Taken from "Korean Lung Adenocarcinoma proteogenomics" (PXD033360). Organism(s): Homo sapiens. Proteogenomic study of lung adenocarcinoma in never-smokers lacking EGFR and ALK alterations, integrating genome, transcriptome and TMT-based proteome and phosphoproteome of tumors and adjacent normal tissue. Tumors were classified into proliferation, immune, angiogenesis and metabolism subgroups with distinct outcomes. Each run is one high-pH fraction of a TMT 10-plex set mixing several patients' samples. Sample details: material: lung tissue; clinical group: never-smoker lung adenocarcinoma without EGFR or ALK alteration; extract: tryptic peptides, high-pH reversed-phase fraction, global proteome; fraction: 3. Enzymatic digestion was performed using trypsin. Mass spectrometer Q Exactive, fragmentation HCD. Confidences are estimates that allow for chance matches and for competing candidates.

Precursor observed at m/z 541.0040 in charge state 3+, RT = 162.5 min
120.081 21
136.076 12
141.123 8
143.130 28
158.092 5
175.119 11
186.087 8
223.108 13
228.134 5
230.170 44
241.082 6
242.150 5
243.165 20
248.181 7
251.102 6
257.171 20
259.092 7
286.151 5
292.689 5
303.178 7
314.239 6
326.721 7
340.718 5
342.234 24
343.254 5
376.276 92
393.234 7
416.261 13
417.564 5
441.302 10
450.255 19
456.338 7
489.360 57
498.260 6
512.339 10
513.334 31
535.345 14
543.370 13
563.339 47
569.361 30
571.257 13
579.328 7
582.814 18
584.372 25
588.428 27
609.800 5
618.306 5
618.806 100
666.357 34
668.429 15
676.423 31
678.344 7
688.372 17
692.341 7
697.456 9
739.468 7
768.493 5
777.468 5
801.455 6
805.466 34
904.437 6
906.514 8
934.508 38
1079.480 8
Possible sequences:
#1 (tmt)-YGIIEEVVIK(tmt) (prob. 0.99)
Modifications: a TMT 6/10/11-plex tag on the N-terminus and a TMT 6/10/11-plex tag on K10
Theoretical neutral mass: 1619.9904 Da
Cleavages seen: 9 of 9
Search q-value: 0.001
Protein: Putative RNA-binding protein 15B (RBM15B, Q8NDT2)
Position in protein: 360-369
Species: Homo sapiens
Precursor neutral mass: 1619.990 Da
Stretches of unproven order: none
Assignments:
376.276  y1
489.360  y2
588.428  y3
393.234  b1
450.255  b2
563.339  b3
676.423  b4
805.466  b5
934.508  b6
535.345  a3
777.468  a5
906.514  a6
136.076  immonium Y
230.170  tag ion